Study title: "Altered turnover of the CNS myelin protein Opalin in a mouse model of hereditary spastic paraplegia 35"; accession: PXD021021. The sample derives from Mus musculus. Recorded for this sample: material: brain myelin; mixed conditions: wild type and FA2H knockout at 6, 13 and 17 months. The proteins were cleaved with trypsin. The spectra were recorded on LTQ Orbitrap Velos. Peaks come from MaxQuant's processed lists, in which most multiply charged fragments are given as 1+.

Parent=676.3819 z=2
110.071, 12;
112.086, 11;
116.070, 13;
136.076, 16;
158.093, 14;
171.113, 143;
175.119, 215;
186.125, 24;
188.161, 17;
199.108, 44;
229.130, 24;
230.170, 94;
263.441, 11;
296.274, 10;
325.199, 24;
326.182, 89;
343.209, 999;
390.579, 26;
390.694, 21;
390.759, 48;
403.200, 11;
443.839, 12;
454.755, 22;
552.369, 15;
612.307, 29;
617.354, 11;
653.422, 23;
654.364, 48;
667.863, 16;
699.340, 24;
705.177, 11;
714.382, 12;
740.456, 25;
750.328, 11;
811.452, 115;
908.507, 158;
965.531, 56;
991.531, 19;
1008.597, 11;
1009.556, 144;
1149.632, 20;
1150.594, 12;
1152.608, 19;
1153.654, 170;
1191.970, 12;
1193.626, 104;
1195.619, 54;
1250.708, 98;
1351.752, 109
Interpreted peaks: y_1+ 175.119, y_3+ 343.209, y_6+ 612.307, y_7+ 699.340, y_9+ 1153.654, y_10+ 1250.708, b_2+ 199.108, b_4+ 653.422, b_5+ 740.456, b_8+ 1009.556, y_1-NH3+ 158.093, y_2-NH3+ 229.130, y_3-H2O+ 325.199, y_3-NH3+ 326.182, b_8-H2O+ 991.531, a_2+ 171.113, p-NH3++ 667.863, p+ 1351.752, int PPK(tmt) 552.369, int PK(tmt)SPGD 811.452, imm(R-NH3) 112.086, whole tag 230.170
Best candidate: TPPK(tmt)SPGDPAR
Match probability: 0.99
Elemental formula: C56[13C]4H99N16[15N]O18
Calculated mass: 1350.7459 Da
Cleavages seen: 6 of 10
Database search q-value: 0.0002
Residues the ladder does not order: P3-K4, P6-D8, P9-A10